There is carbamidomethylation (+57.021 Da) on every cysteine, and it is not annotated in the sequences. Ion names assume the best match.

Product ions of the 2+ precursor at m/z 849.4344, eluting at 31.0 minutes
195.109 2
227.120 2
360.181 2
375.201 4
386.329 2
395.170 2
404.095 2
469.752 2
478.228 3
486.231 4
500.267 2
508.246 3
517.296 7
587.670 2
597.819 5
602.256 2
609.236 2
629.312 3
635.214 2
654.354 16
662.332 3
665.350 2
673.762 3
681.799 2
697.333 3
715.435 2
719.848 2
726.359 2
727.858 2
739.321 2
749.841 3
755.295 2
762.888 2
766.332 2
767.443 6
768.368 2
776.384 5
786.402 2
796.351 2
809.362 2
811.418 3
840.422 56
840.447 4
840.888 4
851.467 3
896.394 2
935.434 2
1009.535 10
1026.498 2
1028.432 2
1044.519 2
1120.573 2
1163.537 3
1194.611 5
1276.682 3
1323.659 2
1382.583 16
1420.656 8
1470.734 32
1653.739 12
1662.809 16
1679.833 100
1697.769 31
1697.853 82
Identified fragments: y4 at 517.30, y5 at 654.35, y6 at 767.44, y8 at 1009.54, y10 at 1194.61, y10²⁺ at 597.82, y11 at 1323.66, y11²⁺ at 662.33, y12 at 1470.73, b3 at 375.20, b9 at 1044.52, b12²⁺ at 719.85, b13²⁺ at 776.38, y4-NH3 at 500.27, y9-NH3 at 1120.57, b4-H2O at 486.23, b9-H2O at 1026.50, b10-H2O at 1163.54, b12-H2O at 1420.66, precursor-H2O²⁺ at 840.42, precursor at 1697.85, internal-IHQE at 508.25
Peptide candidates:
#1 QVFEGQNQIHQEIK (99%)
Molecular formula: C74H116N22O24 | Calculated mass: 1696.8533 Da | Mass error: +0.6 ppm | Share of listed intensity explained: 50% | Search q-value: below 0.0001 | Observed mass: 1696.854 Da | Stretches of unproven order: Q1-V2, G5-Q6, N7-Q8, Q11-E12

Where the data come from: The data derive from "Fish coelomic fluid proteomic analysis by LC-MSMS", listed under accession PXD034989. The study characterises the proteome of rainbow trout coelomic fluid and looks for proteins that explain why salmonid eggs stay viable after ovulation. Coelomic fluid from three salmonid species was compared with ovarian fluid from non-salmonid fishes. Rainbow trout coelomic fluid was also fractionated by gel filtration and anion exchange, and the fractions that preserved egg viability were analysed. The digest was prepared with trypsin. The instrument used was timsTOF Pro.